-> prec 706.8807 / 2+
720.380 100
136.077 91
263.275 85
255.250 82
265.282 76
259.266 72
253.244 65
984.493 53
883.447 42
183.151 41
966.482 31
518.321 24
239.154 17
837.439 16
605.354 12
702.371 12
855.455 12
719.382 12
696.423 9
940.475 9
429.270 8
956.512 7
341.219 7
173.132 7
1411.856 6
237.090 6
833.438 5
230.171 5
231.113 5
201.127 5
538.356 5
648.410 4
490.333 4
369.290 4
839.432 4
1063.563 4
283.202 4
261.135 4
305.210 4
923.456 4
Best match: (+304.21)-NVSDYTPLSL
Conf.: 0.99
Elemental formula: C57[13C]7H102N12[15N]2O21; Calculated monoisotopic mass: 1411.7520 Da; Bonds covered: 5 of 9; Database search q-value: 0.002; Specificity: one end was not made by the enzyme; Residues the ladder does not order: N1-V2, P7-L10
Peak assignments: immonium Y = 136.077, y4 = 429.270, a2 = 490.333, b2 = 518.321, b3 = 605.354, b4-18 = 702.371, b4 = 720.380, a5 = 855.455, b5 = 883.447, b6-18 = 966.482, b6 = 984.493

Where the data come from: The sample derives from Cricetulus griseus. Conditions of this sample: run type: fraction series; strain: CHO-K1 GS; material: cells; extract: tryptic peptides, high pH reversed-phase fraction; fraction: fraction 2. The peptides result from digestion with trypsin. The measurements were made on timsTOF Pro.